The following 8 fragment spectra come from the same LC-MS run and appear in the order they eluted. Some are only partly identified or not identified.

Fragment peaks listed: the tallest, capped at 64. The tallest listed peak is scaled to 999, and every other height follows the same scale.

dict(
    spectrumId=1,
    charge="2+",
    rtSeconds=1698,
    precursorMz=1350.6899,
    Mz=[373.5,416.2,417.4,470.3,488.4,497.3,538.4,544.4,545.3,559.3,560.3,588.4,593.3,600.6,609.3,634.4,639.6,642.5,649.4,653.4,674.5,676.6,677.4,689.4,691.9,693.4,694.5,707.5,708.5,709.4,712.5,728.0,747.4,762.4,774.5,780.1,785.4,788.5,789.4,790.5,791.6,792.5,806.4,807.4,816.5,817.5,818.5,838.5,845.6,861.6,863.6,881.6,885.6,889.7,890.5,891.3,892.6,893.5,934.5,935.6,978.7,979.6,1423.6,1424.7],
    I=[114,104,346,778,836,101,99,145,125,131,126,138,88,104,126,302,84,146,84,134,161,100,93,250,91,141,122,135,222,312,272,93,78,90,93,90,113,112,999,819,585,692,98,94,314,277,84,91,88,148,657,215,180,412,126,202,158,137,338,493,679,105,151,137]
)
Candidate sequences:
  FRALAQEVAATC(cam)HVIRN(deam)AGHNAHR - unlikely, 35%
  FRALAQEVAATC(cam)HVIRNAGHNAHR selected as M+1 - unlikely, 30%
The extra dalton could be deamidation or an isotope peak.
Annotated peaks for the leading candidate: 470.3 = b4-H2O, 488.4 = b4, 497.3 = y4, 559.3 = b5, 634.4 = y5, 762.4 = y7, 788.5 = a7, 816.5 = b7

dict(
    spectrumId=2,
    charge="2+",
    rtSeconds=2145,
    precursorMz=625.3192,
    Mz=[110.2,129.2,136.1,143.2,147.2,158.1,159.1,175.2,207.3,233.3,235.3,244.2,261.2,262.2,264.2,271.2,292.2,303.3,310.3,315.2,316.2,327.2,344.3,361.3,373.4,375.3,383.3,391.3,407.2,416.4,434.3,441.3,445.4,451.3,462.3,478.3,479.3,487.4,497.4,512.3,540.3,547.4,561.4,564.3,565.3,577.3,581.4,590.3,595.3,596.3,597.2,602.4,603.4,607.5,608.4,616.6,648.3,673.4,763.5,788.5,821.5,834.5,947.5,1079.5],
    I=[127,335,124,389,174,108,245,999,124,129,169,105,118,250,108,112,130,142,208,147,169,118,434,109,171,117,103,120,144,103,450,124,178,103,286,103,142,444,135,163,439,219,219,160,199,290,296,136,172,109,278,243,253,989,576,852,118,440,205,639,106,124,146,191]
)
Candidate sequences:
  GID(-h2o)GHDADAIKR - probable, 85%
Calculated mass: 1248.6211 Da
Precursor error: +2.2 ppm
Intensity explained: 44%
Annotated peaks: 110.2 = immonium H, 143.2 = a2, 158.1 = y1-NH3, 175.2 = y1, 303.3 = y2, 416.4 = y3, 434.3 = a5, 462.3 = b5, 487.4 = y4, 540.3 = y10²⁺, 577.3 = b6, 602.4 = y5, 616.6 = precursor-H2O²⁺, 648.3 = b7, 673.4 = y6, 763.5 = b8, 788.5 = y7, 834.5 = b9, 947.5 = b10, 1079.5 = y10

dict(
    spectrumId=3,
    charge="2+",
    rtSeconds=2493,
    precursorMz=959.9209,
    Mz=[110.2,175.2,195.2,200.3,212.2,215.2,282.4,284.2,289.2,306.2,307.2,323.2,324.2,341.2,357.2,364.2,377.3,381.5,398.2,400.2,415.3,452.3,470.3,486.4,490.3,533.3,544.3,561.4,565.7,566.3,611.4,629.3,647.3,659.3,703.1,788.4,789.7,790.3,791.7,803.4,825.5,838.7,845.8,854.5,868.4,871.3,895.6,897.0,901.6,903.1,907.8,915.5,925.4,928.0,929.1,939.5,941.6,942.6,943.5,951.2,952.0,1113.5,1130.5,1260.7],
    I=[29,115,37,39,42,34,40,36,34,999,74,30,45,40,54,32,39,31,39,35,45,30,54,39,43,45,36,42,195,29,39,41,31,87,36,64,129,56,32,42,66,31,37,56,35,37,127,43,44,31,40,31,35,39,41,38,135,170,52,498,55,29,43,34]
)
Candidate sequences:
  NPEGYIN(deam)GREEHTDMR - probable, 90%
Calculated mass: 1917.8275 Da
Precursor error: -0.2 ppm
Intensity explained: 55%
Source protein: dihydrofolate reductase (SPN3US_0058, G5DEF1)
Position in protein: 59-74
Annotated peaks: 110.2 = immonium H, 175.2 = y1, 195.2 = b2-NH3, 212.2 = b2, 289.2 = y2-NH3, 306.2 = y2, 323.2 = b3-H2O, 324.2 = b3-NH3, 341.2 = b3, 398.2 = b4, 533.3 = a5, 544.3 = b5-NH3, 565.7 = y9²⁺, 659.3 = y5, 788.4 = y6, 789.7 = y13²⁺, 854.5 = y14²⁺, 903.1 = y15²⁺, 951.2 = precursor-H2O²⁺, 1130.5 = y9

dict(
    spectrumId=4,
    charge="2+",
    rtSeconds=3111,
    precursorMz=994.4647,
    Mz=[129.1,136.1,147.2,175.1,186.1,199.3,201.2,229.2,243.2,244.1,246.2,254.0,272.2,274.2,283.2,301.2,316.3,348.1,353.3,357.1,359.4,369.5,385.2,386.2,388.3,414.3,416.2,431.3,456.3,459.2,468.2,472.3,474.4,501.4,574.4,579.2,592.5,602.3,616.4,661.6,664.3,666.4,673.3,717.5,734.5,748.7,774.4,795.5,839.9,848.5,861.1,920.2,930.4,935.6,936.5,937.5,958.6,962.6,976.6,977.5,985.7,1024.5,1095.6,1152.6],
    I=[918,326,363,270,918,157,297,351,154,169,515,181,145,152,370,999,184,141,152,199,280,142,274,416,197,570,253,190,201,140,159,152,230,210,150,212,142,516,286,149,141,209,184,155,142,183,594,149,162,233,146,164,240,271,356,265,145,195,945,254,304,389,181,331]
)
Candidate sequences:
  GKDISN(deam)GYGASYGDQDIVK - confident, 98%
Calculated mass: 1986.9171 Da
Precursor error: -1.1 ppm
Intensity explained: 52%
Annotated peaks: 129.1 = y1-H2O, 136.1 = immonium Y, 147.2 = y1, 186.1 = b2, 229.2 = y2-NH3, 246.2 = y2, 283.2 = b3-H2O, 301.2 = b3, 359.4 = y3, 414.3 = b4, 456.3 = y4-H2O, 474.4 = y4, 501.4 = b5, 602.3 = y5, 616.4 = b6, 673.3 = b7, 717.5 = y6, 774.4 = y7, 937.5 = y8, 985.7 = precursor-H2O²⁺, 1024.5 = y9, 1095.6 = y10, 1152.6 = y11

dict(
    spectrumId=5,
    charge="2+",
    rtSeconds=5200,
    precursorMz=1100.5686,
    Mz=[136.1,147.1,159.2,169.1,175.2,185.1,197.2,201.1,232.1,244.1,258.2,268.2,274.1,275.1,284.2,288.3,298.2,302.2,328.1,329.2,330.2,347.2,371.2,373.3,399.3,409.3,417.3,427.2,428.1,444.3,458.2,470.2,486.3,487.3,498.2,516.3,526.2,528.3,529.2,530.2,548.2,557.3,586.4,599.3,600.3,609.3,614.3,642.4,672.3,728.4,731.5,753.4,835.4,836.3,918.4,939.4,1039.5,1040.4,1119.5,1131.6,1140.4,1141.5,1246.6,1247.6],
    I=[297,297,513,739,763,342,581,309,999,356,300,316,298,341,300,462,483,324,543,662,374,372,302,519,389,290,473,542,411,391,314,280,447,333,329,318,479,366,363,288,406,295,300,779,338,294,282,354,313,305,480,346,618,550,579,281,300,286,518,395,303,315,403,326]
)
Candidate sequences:
  VLDWAAEGLNN(deam)VSVSQVELR - unlikely, 25%
  VLDWAAEGLNNVSVSQ(deam)VELR - unlikely, 10%
  VLDWAAEGLN(deam)NVSVSQVELR - unlikely, 5%
The site of the modification is ambiguous.
Annotated peaks for the leading candidate: 159.2 = immonium W, 175.2 = y1, 288.3 = y2, 328.1 = b3, 417.3 = y3, 516.3 = y4, 557.3 = a5, 614.3 = y11-H2O²⁺, 731.5 = y6, 1131.6 = y10

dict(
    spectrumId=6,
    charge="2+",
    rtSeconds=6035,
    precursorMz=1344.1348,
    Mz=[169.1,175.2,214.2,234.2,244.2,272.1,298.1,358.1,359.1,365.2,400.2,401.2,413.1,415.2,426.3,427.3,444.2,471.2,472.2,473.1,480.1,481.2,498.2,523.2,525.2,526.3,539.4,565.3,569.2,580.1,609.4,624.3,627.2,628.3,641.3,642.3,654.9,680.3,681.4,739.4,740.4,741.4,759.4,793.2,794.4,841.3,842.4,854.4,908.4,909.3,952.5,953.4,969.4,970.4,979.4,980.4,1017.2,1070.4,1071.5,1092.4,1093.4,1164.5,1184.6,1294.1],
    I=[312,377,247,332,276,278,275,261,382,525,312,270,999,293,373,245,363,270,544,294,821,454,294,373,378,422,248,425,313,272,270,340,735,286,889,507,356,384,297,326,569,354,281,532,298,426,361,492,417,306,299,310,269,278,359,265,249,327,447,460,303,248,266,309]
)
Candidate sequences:
  VNPAEDIDVIN(deam)TELALADLDTC(cam)ER - possible, 60%
Annotated peaks: 175.2 = y1, 214.2 = b2, 365.2 = b4-NH3, 565.3 = y4, 609.4 = b6-NH3, 680.3 = y5, 739.4 = b7, 793.2 = y6, 854.4 = b8, 908.4 = y7, 909.3 = y7 isotope, 953.4 = b9, 979.4 = y8, 980.4 = y8 isotope, 1092.4 = y9, 1093.4 = y9 isotope, 1164.5 = b11-NH3

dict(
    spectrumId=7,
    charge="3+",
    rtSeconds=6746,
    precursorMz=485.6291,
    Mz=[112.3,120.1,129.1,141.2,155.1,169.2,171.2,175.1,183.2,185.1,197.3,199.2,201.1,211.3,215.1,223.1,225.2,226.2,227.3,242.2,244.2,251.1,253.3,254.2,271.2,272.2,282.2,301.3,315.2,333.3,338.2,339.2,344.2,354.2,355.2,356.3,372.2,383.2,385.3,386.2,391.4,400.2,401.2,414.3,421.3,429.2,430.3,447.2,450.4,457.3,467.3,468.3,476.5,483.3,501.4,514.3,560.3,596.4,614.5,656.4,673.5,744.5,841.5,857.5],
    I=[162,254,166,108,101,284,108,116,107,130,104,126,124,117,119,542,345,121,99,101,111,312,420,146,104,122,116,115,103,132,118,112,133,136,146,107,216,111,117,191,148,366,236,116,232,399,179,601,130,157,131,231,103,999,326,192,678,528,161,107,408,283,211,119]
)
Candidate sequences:
  (+26)-LLFTIPALLNTGR - probable, 90%
Calculated mass: 1453.8657 Da
Precursor error: -0.1 ppm
Intensity explained: 39%
Source protein: Uncharacterized protein (SPN3US_0026, G5DEB9)
Position in protein: 91-103
Annotated peaks: 120.1 = immonium F, 175.1 = y1, 215.1 = y2-NH3, 225.2 = a2, 253.3 = b2, 315.2 = y3-H2O, 333.3 = y3, 400.2 = b3, 421.3 = y8²⁺, 447.2 = y4, 501.4 = b4, 560.3 = y5, 596.4 = b5-H2O, 614.5 = b5, 673.5 = y6, 744.5 = y7, 841.5 = y8

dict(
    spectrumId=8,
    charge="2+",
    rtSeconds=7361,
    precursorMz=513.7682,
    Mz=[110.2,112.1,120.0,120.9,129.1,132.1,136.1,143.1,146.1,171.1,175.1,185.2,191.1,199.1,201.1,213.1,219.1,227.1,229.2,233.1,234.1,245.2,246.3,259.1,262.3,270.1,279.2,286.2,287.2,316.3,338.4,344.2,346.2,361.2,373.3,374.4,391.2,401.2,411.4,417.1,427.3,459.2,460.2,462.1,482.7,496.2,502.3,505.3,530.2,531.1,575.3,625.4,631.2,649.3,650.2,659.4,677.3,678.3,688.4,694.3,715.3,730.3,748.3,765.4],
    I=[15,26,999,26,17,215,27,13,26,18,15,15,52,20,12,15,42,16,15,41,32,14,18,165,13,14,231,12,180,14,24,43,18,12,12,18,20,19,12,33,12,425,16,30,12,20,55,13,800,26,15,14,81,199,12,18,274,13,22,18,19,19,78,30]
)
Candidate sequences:
  (+26)-LFGDAFAFI - probable, 90%
Calculated mass: 1025.5222 Da
Precursor error: -0.4 ppm
Intensity explained: 79%
Annotated peaks: 112.1 = a1, 120.0 = immonium F, 132.1 = y1, 259.1 = a2, 279.2 = y2, 287.2 = b2, 344.2 = b3, 459.2 = b4, 460.2 = b4 isotope, 502.3 = a5, 530.2 = b5, 531.1 = b5 isotope, 649.3 = a6, 677.3 = b6, 678.3 = b6 isotope, 748.3 = b7

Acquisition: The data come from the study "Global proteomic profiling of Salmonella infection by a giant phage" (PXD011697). Sampled organism(s): Salmonella phage SPN3US. Conditions of this sample: material: cells; medium: M9CA medium with glucose. The protease here was trypsin. Measured on Orbitrap Fusion Lumos. The fragment scans are low resolution (about ±0.5 m/z).